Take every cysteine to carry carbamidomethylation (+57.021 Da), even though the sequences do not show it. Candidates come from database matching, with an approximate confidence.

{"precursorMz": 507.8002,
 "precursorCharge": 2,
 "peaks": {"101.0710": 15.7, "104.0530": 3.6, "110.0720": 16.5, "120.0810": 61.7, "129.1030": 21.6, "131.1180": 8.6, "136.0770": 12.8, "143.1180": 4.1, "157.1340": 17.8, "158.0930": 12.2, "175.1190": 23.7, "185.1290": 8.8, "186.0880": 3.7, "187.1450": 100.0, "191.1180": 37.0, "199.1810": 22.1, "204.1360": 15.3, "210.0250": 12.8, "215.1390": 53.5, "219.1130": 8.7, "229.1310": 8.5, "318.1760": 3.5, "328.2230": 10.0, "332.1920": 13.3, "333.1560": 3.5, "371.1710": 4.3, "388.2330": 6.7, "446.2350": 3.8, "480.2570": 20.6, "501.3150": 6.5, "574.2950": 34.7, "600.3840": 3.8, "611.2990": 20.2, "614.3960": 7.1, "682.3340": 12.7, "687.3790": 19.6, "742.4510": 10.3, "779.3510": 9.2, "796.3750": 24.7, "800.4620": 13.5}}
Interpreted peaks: y(2) = 204.1360, y(4) = 332.1920, y(5) = 446.2350, y(7) = 574.2950, y(8) = 687.3790, y(9) = 800.4620, b(2) = 215.1390, b(3) = 328.2230, y(1)-H2O = 129.1030, a(2) = 187.1450, internal-GAG = 186.0880
What it could be: {"TLLIGANGAGK": 0.99}
PTMs: none
Elemental formula: C44H79N13O14
Calculated mass: 1013.5869 Da
Matched intensity: 41%
Backbone bonds with an ion: 6 of 10
Observed mass: 1013.586 Da

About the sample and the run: The sample was sourced from Neurospora crassa. The protein sample was treated with trypsin for digestion. Instrument for these spectra: Q Exactive.